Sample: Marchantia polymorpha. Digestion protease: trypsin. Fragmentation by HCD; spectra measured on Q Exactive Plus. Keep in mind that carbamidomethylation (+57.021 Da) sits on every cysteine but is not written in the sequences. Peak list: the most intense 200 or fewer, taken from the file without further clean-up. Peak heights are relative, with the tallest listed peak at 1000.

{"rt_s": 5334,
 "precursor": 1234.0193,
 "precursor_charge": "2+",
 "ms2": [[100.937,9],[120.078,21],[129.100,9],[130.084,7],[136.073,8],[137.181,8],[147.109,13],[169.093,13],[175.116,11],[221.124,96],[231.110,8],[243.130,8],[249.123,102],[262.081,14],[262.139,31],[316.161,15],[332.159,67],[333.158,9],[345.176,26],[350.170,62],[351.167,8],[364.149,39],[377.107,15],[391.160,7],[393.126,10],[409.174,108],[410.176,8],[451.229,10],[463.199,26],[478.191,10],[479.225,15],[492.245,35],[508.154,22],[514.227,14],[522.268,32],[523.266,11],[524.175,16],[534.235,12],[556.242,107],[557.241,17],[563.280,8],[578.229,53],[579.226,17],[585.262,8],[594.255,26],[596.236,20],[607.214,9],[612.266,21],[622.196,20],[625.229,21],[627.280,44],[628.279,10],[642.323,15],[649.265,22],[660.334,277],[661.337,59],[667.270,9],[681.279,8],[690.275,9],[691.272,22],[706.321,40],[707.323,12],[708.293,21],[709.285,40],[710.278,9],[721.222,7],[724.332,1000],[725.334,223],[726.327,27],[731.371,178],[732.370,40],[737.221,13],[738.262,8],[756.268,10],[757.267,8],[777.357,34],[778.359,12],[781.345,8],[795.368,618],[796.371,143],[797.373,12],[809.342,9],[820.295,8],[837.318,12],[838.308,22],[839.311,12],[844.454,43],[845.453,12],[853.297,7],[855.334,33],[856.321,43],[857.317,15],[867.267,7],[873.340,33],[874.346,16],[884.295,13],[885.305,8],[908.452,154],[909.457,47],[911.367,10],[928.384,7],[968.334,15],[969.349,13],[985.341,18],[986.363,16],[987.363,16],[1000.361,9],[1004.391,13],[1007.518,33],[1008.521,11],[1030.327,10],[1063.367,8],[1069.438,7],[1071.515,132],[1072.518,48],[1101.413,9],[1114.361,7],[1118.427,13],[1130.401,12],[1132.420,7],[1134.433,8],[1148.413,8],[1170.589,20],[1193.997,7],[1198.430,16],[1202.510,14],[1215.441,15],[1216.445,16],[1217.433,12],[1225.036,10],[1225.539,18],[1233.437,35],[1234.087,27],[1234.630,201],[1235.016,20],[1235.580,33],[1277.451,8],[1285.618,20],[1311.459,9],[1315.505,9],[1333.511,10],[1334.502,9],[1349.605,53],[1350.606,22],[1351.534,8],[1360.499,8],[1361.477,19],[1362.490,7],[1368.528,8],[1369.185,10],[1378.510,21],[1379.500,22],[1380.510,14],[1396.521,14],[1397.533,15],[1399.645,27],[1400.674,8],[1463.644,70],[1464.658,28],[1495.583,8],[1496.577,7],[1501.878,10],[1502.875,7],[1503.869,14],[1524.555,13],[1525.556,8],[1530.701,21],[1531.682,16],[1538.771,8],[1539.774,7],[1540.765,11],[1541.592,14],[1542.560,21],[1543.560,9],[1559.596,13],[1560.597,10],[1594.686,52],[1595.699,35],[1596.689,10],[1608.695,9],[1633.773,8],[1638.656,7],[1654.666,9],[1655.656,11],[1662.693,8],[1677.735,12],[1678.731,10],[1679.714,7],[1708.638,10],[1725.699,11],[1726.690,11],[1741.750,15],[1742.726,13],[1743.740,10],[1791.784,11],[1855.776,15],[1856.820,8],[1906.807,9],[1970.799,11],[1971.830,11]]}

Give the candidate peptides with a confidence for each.
#1 TFTFDNM[+15.9949]MNDYYIAPAFM[+15.9949]DK, probability 0.99

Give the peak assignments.
y6 = 724.332; y7 = 795.368; y6-CH4SO = 660.334; y6+i = 725.334; y7-CH4SO = 731.371; y8 = 908.452; y7+i = 796.371; y9 = 1071.515; y3 = 409.174; y4 = 556.242; b2 = 249.123; y12 = 1463.644; b3-H2O = 332.159; b3 = 350.170; y6-CH4SO+i = 661.337; y11 = 1349.605; int. PAFM[+15.9949]D = 578.229; y13 = 1594.686; y9+i = 1072.518; y8+i = 909.457; y5 = 627.280; y8-CH4SO = 844.454; b7-NH3 = 856.321; y7-CH4SO+i = 732.370; y6-H2O = 706.321; b6-NH3 = 709.285; int. TFD = 364.149; y13+i = 1595.699; y4-CH4SO = 492.245; y7-H2O = 777.357; b7 = 873.340; b7-H2O = 855.334; y9-CH4SO = 1007.518; y2 = 262.139; y12+i = 1464.658; y12-CH4SO = 1399.645; b5-H2O = 594.255; y3-CH4SO = 345.176; int. PAFM[+15.9949] = 463.199; y11+i = 1350.606; int. DNM[+15.9949]M = 508.154; b11-NH3 = 1379.500; b11-H2O = 1378.510; b5 = 612.266; b12-NH3 = 1542.560; b6-H2O = 708.293; y4+i = 557.241; b8-H2O = 986.363; b7+i = 874.346; b8-H2O+i = 987.363; b10-H2O+i = 1216.445; y15 = 1855.776; b10-H2O = 1215.441; b7-NH3+i = 857.317; b11+i = 1397.533; b4-H2O = 479.225; b11 = 1396.521; b11-NH3+i = 1380.510; b9 = 1118.427; b8 = 1004.391; y7-H2O+i = 778.359; y6-H2O+i = 707.323; y14-CH4SO = 1677.735; y7+2i = 797.373; y8-CH4SO+i = 845.453; y9-CH4SO+i = 1008.521; y16 = 1970.799; b14-H2O = 1725.699; b14-H2O+i = 1726.690; b13-H2O+i = 1655.656; y14-CH4SO+i = 1678.731; y5+i = 628.279; int. TFDN = 478.191; int. NM[+15.9949]M = 393.126; y13+2i = 1596.689; b13-H2O = 1654.666; b12-NH3+i = 1543.560; b7-CH4SO = 809.342; Imm-Y = 136.073; y3+i = 410.176; y5-CH4SO = 563.280; b12-CH4SO = 1495.583; a11 = 1368.528; b2-H2O = 231.110; y15^2 = 928.384; b12-CH4SO+i = 1496.577; y3-H2O = 391.160; y1-NH3 = 130.084

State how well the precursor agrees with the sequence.
From the calculated m/z, 1234.0182, an error of +0.9 ppm follows.

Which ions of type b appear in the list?
b2, b3, b5, b7, b8, b9 and b11.